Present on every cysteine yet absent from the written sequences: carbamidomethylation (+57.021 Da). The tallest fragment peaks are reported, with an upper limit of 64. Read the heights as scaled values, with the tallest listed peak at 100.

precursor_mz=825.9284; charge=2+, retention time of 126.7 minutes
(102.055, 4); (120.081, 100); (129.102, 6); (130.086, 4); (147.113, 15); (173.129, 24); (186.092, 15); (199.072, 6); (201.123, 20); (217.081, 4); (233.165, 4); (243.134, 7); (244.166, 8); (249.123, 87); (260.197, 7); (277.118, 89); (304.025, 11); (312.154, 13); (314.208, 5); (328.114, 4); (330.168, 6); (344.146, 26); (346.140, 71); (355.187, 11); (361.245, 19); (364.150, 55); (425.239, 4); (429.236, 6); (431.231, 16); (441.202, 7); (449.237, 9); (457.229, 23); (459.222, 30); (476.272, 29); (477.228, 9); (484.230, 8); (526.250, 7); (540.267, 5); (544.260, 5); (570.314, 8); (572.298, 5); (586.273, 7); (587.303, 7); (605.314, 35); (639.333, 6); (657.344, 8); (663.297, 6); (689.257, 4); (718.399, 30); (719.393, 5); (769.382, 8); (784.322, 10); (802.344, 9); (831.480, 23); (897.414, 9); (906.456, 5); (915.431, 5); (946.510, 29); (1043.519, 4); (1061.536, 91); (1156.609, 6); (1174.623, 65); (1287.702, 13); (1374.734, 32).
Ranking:
1. FESLIDDLIEDTIK | 99%
PTMs: none
Calculated mass: 1649.8400 Da
Precursor error: +1.4 ppm
Cleavages seen: 12 of 13
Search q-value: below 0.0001
Source protein: Chaperone protein DnaK (dnaK, A0AAI8MM49)
Organism: Helicobacter cinaedi
Order not fixed by the main ion series: F1-E2
Peak assignments: 120.081 (imm. F), 1061.536 (y9), 277.118 (b2), 249.123 (a2), 346.140 (b3-H2O), 1174.623 (y10), 364.150 (b3), 605.314 (y5), 1374.734 (y12), 459.222 (b4-H2O), 718.399 (y6), 946.510 (y8), 476.272 (y4), 344.146 (int. IDD), 173.129 (int. SL-CO), 831.480 (y7), 457.229 (int. LIDD), 201.123 (int. SL), 361.245 (y3), 147.113 (y1), 312.154 (int. ESL-H2O), 1287.702 (y11), 243.134 (int. IE), 587.303 (y5-H2O), 260.197 (y2), 199.072 (int. ES-H2O), 1156.609 (y10-H2O), 429.236 (int. SLID), 129.102 (y1-H2O), 330.168 (int. ESL), 314.208 (int. SLI), 217.081 (int. ES), 1043.519 (y9-H2O), 102.055 (imm. E), 130.086 (y1-NH3)

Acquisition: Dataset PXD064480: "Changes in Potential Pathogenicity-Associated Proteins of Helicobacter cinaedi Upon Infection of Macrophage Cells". Taxonomy: Helicobacter cinaedi CCUG 18818 = ATCC BAA-847. The sample: strain: ATCC BAA-847. Proteolysis was carried out with trypsin. Note that the instrument was Q Exactive HF.